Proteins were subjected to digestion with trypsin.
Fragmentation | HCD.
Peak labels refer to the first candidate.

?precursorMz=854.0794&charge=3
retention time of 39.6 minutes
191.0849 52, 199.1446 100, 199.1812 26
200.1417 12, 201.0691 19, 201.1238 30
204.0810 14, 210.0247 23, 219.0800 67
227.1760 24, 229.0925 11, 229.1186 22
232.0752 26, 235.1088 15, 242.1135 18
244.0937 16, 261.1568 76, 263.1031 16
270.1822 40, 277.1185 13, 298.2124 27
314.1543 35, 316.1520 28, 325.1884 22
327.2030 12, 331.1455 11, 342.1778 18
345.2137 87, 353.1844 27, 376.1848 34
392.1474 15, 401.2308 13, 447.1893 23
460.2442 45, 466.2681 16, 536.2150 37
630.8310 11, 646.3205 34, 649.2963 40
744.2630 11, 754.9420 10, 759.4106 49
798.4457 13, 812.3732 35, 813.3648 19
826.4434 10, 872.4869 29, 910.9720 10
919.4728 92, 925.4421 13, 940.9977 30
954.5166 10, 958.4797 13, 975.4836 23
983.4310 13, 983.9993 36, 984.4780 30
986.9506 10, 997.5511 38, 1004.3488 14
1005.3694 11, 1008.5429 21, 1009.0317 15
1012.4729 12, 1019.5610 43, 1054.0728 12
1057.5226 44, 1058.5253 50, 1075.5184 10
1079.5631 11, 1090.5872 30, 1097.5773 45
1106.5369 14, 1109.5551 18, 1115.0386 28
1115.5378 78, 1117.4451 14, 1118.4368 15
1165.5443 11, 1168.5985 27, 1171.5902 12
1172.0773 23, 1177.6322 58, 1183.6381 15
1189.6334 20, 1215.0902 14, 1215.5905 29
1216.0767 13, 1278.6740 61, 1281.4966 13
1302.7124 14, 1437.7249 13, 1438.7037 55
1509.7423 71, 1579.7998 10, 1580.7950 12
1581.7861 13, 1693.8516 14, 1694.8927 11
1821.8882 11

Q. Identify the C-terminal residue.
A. Lysine, symbol K.

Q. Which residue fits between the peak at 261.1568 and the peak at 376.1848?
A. With a residue mass of 115.0269, aspartate (D) matches the gap of 115.0280.

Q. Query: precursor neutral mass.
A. 2559.216 Da, where the mass equals 3 times (m/z − 1.00728).

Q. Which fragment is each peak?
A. 261.1568 is y2 | 376.1848 is y3 | 536.2150 is y4 | 649.2963 is y5 | 812.3732 is y6 | 925.4421 is y7 | 1012.4729 is y8 | 1437.7249 is y12 | 919.4728 is y15^2 | 983.9993 is y16^2 | 1057.5226 is y17^2 | 1115.0386 is y18^2 | 1171.5902 is y19^2 | 1215.0902 is y20^2 | 219.0800 is b2 | 447.1893 is b4 | 316.1520 is y5-18^2 | 975.4836 is y16-17^2 | 1106.5369 is y18-17^2 | 201.0691 is b2-18 | 314.1543 is b3-18 | 191.0849 is a2 | 325.1884 is internal PIN | 392.1474 is internal DFE | 401.2308 is internal PFR | 1215.5905 is y20^2 M+1

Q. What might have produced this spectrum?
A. MSIDFEPFRPINTSLYLC[Carbamidomethyl]DNK [very high, 99%]